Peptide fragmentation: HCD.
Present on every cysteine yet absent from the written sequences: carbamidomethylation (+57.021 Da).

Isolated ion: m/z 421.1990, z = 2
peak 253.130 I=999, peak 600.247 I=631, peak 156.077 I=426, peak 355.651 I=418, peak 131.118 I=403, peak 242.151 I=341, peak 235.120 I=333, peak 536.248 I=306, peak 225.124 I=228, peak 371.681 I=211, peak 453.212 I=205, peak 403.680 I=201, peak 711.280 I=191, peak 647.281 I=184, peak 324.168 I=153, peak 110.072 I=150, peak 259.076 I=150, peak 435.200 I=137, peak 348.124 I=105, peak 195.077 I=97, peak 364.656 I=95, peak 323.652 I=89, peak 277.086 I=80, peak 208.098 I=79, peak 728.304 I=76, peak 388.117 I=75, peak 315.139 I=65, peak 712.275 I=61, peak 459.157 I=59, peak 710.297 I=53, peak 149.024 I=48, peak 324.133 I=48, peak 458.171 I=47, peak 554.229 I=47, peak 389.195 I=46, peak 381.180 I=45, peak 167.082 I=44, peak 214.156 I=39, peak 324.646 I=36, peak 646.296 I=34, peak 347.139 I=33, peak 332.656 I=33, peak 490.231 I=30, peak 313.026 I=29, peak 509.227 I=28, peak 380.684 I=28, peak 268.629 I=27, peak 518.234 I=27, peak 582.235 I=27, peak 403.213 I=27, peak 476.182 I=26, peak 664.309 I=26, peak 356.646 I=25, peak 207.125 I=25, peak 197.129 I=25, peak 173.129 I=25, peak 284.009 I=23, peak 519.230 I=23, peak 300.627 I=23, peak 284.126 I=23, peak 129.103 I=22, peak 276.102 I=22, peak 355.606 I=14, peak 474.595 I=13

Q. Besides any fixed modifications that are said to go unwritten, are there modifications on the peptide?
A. Yes - oxidation on M3.

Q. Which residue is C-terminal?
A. H = histidine.

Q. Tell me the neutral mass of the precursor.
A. 840.383 Da, from (m/z − 1.00728) × 2.

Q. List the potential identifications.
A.
1) LQM(ox)EAPH: very strong

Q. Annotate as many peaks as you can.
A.
110.072,immonium H
156.077,y1
214.156,a2
225.124,b2-NH3
235.120,y2-H2O
242.151,b2
253.130,y2
259.076,internal M(ox)E-H2O
268.629,y5-CH4SO++
276.102,internal QM(ox)
277.086,internal M(ox)E
300.627,y5++
324.168,y3
332.656,y6-CH4SO++
348.124,internal M(ox)EA
355.651,y6-H2O++
364.656,y6++
435.200,y4-H2O
453.212,y4
476.182,internal QM(ox)EA
490.231,a4
518.234,b4
536.248,y5-CH4SO
582.235,y5-H2O
600.247,y5
664.309,y6-CH4SO
710.297,y6-H2O
711.280,y6-NH3
728.304,y6

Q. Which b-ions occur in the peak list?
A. b2 and b4.

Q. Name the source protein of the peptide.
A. Eukaryotic initiation factor 4A-I (EIF4A1, P60842), residues 147 to 153.